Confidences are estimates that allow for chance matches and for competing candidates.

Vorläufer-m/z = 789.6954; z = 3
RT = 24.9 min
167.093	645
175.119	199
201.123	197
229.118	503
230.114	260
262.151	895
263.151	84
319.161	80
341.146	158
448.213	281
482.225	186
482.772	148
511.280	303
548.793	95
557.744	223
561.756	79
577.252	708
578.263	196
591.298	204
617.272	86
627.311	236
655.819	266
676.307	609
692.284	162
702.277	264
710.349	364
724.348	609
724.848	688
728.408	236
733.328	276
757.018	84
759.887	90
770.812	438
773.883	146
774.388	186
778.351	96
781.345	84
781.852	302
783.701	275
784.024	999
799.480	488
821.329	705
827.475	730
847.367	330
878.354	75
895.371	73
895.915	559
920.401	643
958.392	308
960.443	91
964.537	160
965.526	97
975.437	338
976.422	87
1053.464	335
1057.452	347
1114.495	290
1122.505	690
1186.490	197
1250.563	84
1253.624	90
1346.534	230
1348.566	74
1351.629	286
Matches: {"RVSALNSVH[+57.0215]C[+57.0215]EHVEDEGESR": "45%", "RVSALNSVHC[+57.0215]EH[+57.0215]VEDEGESR": "40%"}
The fragments leave the site open.
From protein: Acetyl-CoA carboxylase 1 (ACACA, Q13085)
Position in protein: 1760-1779
Organism: Homo sapiens
Ion assignments (best match): [(784.024, "p-NH3 3+"), (262.151, "y2"), (827.475, "b8"), (577.252, "y5"), (821.329, "y7"), (724.848, "b12 2+ M+1"), (920.401, "y8"), (724.348, "b12 2+"), (895.915, "b15 2+"), (229.118, "internal-VE"), (799.480, "a8"), (770.812, "y12 2+"), (1057.452, "y9"), (1053.464, "b18 2+"), (511.280, "b9 2+"), (448.213, "y4"), (783.701, "p-H2O 3+"), (655.819, "b11 2+"), (728.408, "b7"), (1346.534, "y11"), (591.298, "b10 2+"), (175.119, "y1"), (201.123, "internal-VE-CO"), (1186.490, "y10"), (774.388, "b13 2+ M+1"), (692.284, "y6"), (773.883, "b13 2+"), (960.443, "b16 2+")]

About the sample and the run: Sample: Homo sapiens. Experimental condition: strain: HepG2; material: cells; genotype: overexpression of Flag/SBP-tagged PHF2; extract: streptavidin affinity pull-down; treatment: bait: Flag/SBP-PHF2. Digest: trypsin. Fragmentation: HCD; instrument: Q Exactive.